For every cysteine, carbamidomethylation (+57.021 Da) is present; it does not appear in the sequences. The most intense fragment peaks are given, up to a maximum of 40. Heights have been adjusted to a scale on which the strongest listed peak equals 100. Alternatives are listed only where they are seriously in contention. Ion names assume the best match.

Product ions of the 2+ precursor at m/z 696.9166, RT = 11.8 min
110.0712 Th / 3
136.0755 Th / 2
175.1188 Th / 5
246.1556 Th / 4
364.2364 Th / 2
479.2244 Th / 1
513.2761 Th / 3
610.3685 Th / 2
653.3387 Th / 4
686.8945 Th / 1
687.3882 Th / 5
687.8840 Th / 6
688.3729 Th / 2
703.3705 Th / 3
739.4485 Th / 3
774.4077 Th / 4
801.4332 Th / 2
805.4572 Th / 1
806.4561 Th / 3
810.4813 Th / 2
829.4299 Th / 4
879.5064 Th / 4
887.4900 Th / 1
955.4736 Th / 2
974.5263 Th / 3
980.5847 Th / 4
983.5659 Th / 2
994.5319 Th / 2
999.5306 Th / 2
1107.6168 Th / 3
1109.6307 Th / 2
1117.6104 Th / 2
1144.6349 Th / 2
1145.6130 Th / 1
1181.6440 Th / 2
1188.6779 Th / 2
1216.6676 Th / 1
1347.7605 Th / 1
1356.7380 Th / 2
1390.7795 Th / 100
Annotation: {"610.3685": "y5", "810.4813": "y7", "980.5847": "y9", "1109.6307": "y10", "110.0712": "imm(H)"}
What it could be:
1. LGIEGLSLHNVLK (good)
Elemental formula: C63H109N17O18
Mass error: +3.6 ppm
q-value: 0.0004
Residues the ladder does not order: L1-I3, G5-L6, S7-L8, H9-K13
Another precursor seems to contribute: QRLDLLPFYAR (2+, m/z 696.39): y1 175.1188, y2 246.1556, b4 513.2761, y5 653.3387, b6 739.4485, y7 879.5064, b8 983.5659, y8 994.5319, y9 1107.6168

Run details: Experimental condition: material: cells. The protease here was trypsin. These spectra were measured on Orbitrap Fusion Lumos.